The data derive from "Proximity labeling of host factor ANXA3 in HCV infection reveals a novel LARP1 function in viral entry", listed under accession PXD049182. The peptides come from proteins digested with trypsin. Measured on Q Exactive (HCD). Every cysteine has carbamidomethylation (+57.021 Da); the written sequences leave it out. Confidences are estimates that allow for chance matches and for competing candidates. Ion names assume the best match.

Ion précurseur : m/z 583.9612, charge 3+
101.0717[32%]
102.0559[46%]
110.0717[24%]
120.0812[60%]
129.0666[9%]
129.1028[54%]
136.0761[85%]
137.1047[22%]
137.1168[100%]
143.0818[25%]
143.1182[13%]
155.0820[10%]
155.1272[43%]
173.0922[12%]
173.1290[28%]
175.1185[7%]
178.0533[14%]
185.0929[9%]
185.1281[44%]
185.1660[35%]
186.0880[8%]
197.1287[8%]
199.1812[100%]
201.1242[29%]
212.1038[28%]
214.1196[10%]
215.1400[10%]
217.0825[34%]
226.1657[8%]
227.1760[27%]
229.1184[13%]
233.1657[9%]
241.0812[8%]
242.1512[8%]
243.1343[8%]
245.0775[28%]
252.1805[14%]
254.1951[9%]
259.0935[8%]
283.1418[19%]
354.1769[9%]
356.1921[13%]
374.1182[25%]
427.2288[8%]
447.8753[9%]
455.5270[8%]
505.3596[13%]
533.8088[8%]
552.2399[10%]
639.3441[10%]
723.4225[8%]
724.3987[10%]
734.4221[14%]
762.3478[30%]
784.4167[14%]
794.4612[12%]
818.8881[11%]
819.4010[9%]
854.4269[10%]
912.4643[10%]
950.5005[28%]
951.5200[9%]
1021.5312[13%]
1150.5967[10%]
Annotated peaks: imm. E (102.06); y1-H2O (137.12); y1 (155.13); a2 (199.18); y2 (226.17); b2 (227.18); int(DEE) (374.12); y4 (505.36); y6 (734.42); y13++ (762.35); y14++ (818.89); y8 (950.50); y9 (1021.53); y10 (1150.60)
Top hit: LLDEEEATDNDLR(+10.01)AK(+8.01)
Match confidence: 99%
Alternatives: -
PTMs: a heavy SILAC label on R13 and a heavy SILAC label on K15
Error: +4.0 ppm
Intensity explained: 34%
Cleavages seen: 9 of 14
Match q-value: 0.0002
Protein match: Programmed cell death 6-interacting protein (PDCD6IP, Q8WUM4)
Position in protein: 457-471
Neutral mass: 1748.862 Da